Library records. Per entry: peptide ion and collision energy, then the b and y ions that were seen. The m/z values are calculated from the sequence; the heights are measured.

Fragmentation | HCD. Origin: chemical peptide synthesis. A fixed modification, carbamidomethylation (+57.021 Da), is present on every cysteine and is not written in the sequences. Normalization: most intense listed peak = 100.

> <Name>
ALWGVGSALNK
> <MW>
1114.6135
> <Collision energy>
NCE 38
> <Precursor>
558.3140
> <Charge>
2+
peak;Ion m/z;INTENSITY;ion
1;147.1128;16;y(1)
2;185.1284;22;b(2)
3;261.1557;67;y(2)
4;371.2078;6;b(3)
5;374.2398;32;y(3)
6;428.2292;27;b(4)
7;445.2769;20;y(4)
8;532.3090;17;y(5)
9;589.3304;84;y(6)
10;671.3511;6;b(7)
11;688.3988;32;y(7)
12;745.4203;100;y(8)
13;931.4996;31;y(9)
END

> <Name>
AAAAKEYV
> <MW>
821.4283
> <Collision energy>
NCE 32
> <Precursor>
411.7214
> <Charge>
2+
peak;Ion m/z;INTENSITY;ion
1;118.0863;30;y(1)
2;143.0815;100;b(2)
3;214.1186;15;b(3)
4;281.1496;8;y(2)
5;285.1557;5;b(4)
6;340.6843;2;y(6)++
7;376.2029;6;y(7)++
8;410.1922;3;y(3)
9;413.2507;3;b(5)
10;538.2871;31;y(4)
11;542.2933;12;b(6)
12;609.3243;41;y(5)
13;680.3614;52;y(6)
14;705.3566;10;b(7)
15;751.3985;13;y(7)
END

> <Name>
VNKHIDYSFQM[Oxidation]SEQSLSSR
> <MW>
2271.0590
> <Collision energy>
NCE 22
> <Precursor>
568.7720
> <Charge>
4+
peak;Ion m/z;INTENSITY;ion
1;175.1190;1;y(1)
2;214.1186;6;b(2)
3;231.6372;5;y(4)++
4;262.1510;8;y(2)
5;275.1532;4;y(5)++
6;339.1825;14;y(6)++
7;349.1830;47;y(3)
8;354.1954;5;b(6)++
9;403.7038;3;y(7)++
10;411.5401;12;b(10)+++
11;435.7271;3;b(7)++
12;447.2198;3;y(8)++
13;460.5519;49;b(11)+++
14;462.2671;32;y(4)
15;479.2431;4;b(8)++
16;489.5626;12;b(12)+++
17;520.7375;6;y(9)++
18;532.5768;17;b(13)+++
19;549.2991;85;y(5)
20;552.7773;26;b(9)++
21;575.2630;10;b(14)+++
22;592.3566;2;b(5)
23;604.2737;15;b(15)+++
24;616.8066;49;b(10)++
25;677.3577;100;y(6)
26;690.3243;55;b(11)++
27;725.0042;2;y(18)+++
28;733.8403;26;b(12)++
29;798.3616;30;b(13)++
30;806.4003;12;y(7)
31;862.3909;13;b(14)++
32;870.4468;3;b(7)
33;893.4323;14;y(8)
34;897.4042;10;y(15)++
35;905.9069;12;b(15)++
36;1104.5472;1;b(9)
END

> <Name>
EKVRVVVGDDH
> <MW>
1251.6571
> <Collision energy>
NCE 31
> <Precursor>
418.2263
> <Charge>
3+
peak;Ion m/z;INTENSITY;ion
1;156.0768;88;y(1)
2;257.1608;3;b(4)++
3;271.1037;61;y(2)
4;271.6139;7;y(5)++
5;306.6950;3;b(5)++
6;356.2292;3;b(6)++
7;357.2133;2;b(3)
8;386.1306;12;y(3)
9;443.1521;100;y(4)
10;448.7329;25;y(8)++
11;498.2671;76;y(9)++
12;513.3143;4;b(4)
13;542.2205;88;y(5)
14;562.3146;13;y(10)++
15;612.3828;4;b(5)
16;641.2889;7;y(6)
17;711.4512;5;b(6)
18;740.3574;2;y(7)
END

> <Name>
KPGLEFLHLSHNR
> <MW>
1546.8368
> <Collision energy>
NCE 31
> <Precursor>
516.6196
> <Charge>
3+
peak;Ion m/z;INTENSITY;ion
1;175.1190;8;y(1)
2;226.1550;4;b(2)
3;257.1300;2;y(4)++
4;289.1619;3;y(2)
5;313.6721;4;y(5)++
6;382.2015;14;y(6)++
7;426.2208;8;y(3)
8;438.7436;2;y(7)++
9;461.7609;16;b(8)++
10;512.2778;5;y(8)++
11;513.2528;42;y(4)
12;518.3029;3;b(9)++
13;525.3031;2;b(5)
14;561.8190;1;b(10)++
15;576.7991;7;y(9)++
16;626.3369;34;y(5)
17;630.3484;2;b(11)++
18;633.3411;6;y(10)++
19;661.8518;30;y(11)++
20;672.3715;5;b(6)
21;687.3699;2;b(12)++
22;710.3782;100;y(12)++
23;763.3958;19;y(6)
24;785.4556;16;b(7)
25;876.4799;6;y(7)
26;922.5145;3;b(8)
27;1023.5483;6;y(8)
28;1152.5908;2;y(9)
END

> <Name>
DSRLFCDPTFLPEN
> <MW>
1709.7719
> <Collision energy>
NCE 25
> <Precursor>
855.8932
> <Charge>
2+
peak;Ion m/z;INTENSITY;ion
1;133.0608;1;y(1)
2;262.1034;2;y(2)
3;359.1561;100;y(3)
4;472.2402;13;y(4)
5;619.3086;2;y(5)
6;620.2768;4;b(10)++
7;676.8188;5;b(11)++
8;779.3505;2;b(6)
9;817.4091;4;y(7)
10;894.3774;9;b(7)
11;1092.4779;4;b(9)
12;1239.5463;9;b(10)
13;1352.6304;33;b(11)
END

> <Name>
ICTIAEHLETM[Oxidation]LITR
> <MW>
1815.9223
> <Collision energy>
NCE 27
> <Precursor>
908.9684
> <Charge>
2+
peak;Ion m/z;INTENSITY;ion
1;175.1190;14;y(1)
2;274.1220;50;b(2)
3;276.1666;36;y(2)
4;375.1697;49;b(3)
5;389.2507;12;y(3)
6;665.3452;19;y(11)++
7;721.8872;34;y(12)++
8;750.4178;20;y(6)
9;772.4111;65;y(13)++
10;825.3923;23;b(7)
11;852.4264;71;y(14)++
12;879.4604;62;y(7)
13;938.4764;54;b(8)
14;992.5445;52;y(8)
15;1067.5190;17;b(9)
16;1129.6034;100;y(9)
17;1258.6460;58;y(10)
18;1329.6831;64;y(11)
END

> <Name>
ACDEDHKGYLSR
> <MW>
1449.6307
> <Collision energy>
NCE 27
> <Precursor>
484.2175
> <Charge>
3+
peak;Ion m/z;INTENSITY;ion
1;175.1190;2;y(1)
2;232.0750;17;b(2)
3;262.1510;2;y(2)
4;347.1020;3;b(3)
5;362.2110;5;y(6)++
6;375.2350;3;y(3)
7;428.6663;1;b(7)++
8;430.7405;30;y(7)++
9;488.2540;7;y(8)++
10;538.2984;3;y(4)
11;552.7753;12;y(9)++
12;591.1715;2;b(5)
13;595.3198;23;y(5)
14;610.2888;100;y(10)++
15;690.3041;37;y(11)++
16;723.4148;5;y(6)
17;860.4737;1;y(7)
END